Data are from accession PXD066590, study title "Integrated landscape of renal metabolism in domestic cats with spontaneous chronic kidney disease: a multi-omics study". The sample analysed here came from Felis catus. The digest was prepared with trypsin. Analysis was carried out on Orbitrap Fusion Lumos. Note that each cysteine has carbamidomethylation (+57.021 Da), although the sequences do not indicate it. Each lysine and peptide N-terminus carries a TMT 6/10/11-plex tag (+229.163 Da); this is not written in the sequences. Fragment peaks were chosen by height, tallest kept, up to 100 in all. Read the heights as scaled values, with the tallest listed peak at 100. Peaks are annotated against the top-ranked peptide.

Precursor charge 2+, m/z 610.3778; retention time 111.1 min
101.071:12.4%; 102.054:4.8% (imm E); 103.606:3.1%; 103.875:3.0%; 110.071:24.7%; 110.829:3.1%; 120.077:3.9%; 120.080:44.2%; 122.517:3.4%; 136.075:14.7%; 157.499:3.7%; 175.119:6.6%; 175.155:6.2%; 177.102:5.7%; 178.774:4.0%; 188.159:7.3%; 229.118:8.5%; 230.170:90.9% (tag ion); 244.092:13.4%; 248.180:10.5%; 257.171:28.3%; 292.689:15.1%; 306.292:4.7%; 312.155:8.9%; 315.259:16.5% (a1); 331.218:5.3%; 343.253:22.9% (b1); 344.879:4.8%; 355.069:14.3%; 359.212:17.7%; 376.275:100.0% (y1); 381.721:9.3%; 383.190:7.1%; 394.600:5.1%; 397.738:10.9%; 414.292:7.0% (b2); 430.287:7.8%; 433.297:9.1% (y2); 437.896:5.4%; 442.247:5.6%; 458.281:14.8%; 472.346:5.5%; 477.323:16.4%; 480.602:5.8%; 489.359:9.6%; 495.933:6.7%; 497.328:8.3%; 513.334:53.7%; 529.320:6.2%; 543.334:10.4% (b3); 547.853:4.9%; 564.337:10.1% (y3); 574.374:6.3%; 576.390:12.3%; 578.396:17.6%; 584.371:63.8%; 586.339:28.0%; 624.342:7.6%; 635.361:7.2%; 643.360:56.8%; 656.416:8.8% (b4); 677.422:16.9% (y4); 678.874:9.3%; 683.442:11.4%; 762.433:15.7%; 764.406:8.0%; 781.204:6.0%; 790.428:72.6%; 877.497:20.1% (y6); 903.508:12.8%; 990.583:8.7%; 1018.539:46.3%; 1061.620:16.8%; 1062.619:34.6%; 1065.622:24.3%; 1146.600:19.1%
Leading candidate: IAELMGK (0.98)
PTMs: only the fixed ones; Mass error: -0.1 ppm; Share of listed intensity explained: 25%; Bonds covered: 6 of 6; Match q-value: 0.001; Taxon: Felis catus; Order taken from the database: none
Probably mixed in: EVQGFLDQVAHK, charge 3, m/z 610.35; its peaks: 458.28 is b2 | 513.33 is y2 | 584.37 is y3 | 586.34 is b3 | 643.36 is b4 | 683.44 is y4 | 790.43 is b5 | 903.51 is b6 | 1018.54 is b7 | 1146.60 is b8